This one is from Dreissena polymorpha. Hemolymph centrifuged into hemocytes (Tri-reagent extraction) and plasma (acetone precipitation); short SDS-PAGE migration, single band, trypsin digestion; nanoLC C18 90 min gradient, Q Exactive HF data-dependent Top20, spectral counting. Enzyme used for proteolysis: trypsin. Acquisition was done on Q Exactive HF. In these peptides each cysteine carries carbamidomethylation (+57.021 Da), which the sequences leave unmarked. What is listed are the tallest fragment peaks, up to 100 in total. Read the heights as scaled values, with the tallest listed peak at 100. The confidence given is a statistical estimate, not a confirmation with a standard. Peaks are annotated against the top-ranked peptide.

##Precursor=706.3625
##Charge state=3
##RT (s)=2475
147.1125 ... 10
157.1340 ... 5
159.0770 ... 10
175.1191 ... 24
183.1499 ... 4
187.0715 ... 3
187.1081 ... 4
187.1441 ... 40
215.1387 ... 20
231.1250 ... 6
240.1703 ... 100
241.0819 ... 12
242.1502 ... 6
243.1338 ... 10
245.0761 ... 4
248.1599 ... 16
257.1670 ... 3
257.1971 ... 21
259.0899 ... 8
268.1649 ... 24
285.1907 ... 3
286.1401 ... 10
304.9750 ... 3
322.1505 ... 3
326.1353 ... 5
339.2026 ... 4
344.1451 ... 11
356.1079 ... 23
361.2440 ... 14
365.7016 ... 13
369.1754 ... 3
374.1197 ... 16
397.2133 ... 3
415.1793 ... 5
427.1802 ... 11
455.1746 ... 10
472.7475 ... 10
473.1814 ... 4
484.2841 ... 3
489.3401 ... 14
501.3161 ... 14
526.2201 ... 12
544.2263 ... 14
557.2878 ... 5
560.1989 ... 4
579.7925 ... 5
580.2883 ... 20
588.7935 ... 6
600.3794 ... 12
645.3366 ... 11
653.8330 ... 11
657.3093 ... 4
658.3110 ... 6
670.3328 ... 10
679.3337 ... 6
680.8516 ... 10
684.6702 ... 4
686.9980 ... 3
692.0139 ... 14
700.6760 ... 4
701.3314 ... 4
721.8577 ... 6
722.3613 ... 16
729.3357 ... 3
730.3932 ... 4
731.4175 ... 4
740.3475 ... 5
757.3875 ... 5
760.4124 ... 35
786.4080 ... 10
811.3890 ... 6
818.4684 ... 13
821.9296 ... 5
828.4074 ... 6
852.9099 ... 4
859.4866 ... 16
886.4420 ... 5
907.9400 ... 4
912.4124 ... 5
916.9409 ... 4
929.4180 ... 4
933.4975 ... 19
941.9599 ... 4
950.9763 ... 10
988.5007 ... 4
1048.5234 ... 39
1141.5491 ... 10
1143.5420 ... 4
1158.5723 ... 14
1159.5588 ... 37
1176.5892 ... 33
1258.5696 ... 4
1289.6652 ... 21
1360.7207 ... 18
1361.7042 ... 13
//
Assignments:
y1 +K	147.1125
y2 +T	248.1599
y3 +L	361.2440
y4 +K	489.3401
y7 +SNQ	818.4684
y8 +D	933.4975
y9 +D	1048.5234
y10 +Q	1176.5892
y10(2+)	588.7935
y11 +I	1289.6652
y11(2+)	645.3366
y12 +A	1360.7207
y12(2+)	680.8516
y13(2+) +V	730.3932
y16(2+) +EED	916.9409
b2 +K[Carbamyl]L	285.1907
b5 +EED	658.3110
b7 +VA	828.4074
y5-17	600.3794
y10-18	1158.5723
y10-17	1159.5588
y10-18(2+)	579.7925
y10-17(2+)	580.2883
y16-18(2+)	907.9400
b2-17	268.1649
b3-17	397.2133
b6-17	740.3475
b7-17	811.3890
a2	257.1971
parent-17(3+)	700.6760
internal DVA	286.1401
internal EDV-18	326.1353
internal EDV	344.1451
internal EED-18	356.1079
internal EED	374.1197
internal EDVA	415.1793
internal NQKL	484.2841
Peptide call: K[Carbamyl]LEEDVAIQDDSNQKLTK, probability 85% / [Carbamyl]-KLEEDVAIQDDSNQKLTK, probability 5%
Too few site-determining ions to place the modification firmly.
Elemental formula: C88H149N25O35; Calculated monoisotopic mass: 2116.0648 Da; Precursor mass error: +0.4 ppm; Intensity explained: 45%; Backbone bonds with an ion: 12 of 17; Source protein: Myosin motor domain-containing protein (DPMN_026642, A0A9D4RDQ0); Organism: Dreissena polymorpha; Residues whose order the peaks leave open: K1-L2, E3-D5, S12-Q14